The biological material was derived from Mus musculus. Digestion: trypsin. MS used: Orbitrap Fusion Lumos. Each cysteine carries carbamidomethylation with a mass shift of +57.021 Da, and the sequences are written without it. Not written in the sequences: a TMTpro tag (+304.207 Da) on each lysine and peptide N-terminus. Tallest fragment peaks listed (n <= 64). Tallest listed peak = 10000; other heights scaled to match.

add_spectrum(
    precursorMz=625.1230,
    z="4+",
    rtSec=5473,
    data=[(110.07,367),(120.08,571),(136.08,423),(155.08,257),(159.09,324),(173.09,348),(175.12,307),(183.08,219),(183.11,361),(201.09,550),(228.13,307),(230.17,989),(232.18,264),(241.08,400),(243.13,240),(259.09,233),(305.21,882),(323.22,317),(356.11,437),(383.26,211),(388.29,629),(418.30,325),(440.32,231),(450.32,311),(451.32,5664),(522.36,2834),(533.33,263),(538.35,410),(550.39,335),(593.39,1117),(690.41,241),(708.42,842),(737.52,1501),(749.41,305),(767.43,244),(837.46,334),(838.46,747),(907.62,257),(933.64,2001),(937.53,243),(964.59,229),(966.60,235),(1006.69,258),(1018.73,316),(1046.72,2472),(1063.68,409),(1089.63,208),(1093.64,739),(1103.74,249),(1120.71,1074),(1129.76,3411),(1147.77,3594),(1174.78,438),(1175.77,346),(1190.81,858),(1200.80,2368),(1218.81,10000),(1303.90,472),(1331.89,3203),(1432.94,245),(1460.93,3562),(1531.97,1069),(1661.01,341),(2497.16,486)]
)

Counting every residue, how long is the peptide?
Its length is 15 residues.

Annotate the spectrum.
451.32 y1 | 522.36 y2 | 593.39 y3 | 708.42 y4 | 837.46 y5 | 737.52 b1 | 933.64 b3 | 1046.72 b4 | 1147.77 b5 | 1218.81 b6 | 1331.89 b7 | 1460.93 b8 | 1531.97 b9 | 1661.01 b10 | 690.41 y4-H2O | 1129.76 b5-H2O | 1200.80 b6-H2O | 1018.73 a4 | 1190.81 a6 | 1303.90 a7 | 1432.94 a8 | 155.08 int TA-H2O | 173.09 int TA | 183.08 int EA-H2O | 201.09 int EA | 241.08 int EE-H2O | 243.13 int IE | 259.09 int EE | 305.21 whole tag

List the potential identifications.
KPVLTAIEAEEDAAK (almost certain)

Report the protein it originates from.
Isoform 2 of Protein sel-1 homolog 1 (Sel1l, Q9Z2G6-2), residues 108 to 122.